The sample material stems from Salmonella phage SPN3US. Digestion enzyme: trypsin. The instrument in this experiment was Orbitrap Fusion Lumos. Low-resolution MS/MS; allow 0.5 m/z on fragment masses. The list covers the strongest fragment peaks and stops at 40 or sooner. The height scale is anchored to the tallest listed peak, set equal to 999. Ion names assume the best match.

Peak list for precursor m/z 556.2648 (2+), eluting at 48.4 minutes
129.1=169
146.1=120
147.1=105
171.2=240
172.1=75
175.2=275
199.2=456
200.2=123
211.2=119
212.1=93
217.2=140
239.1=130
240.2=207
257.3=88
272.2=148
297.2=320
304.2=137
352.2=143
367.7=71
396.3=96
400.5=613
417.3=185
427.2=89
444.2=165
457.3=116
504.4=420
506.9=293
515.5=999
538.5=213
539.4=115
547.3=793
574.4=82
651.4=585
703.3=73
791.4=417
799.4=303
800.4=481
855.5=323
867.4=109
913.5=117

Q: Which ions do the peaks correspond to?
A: 175.2 [y(1) +R], 304.2 [y(2) +E], 417.3 [y(3) +L], 504.4 [y(4) +S], 651.4 [y(5) +F], 855.5 [y(7) +GM[Oxidation]], 257.3 [b(2) +QQ], 239.1 [b(2)-H2O], 240.2 [b(2)-NH3], 297.2 [b(3)-NH3], 444.2 [b(4)-NH3], 791.4 [b(7)-NH3], 547.3 [p-H2O++]

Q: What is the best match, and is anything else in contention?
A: QQGM[Oxidation]FSLER (99%)

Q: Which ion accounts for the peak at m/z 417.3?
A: Ion: y(3). m/z: 417.3. Corresponds to the last 3 residues (LER), charge 1+.

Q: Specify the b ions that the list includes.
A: b2.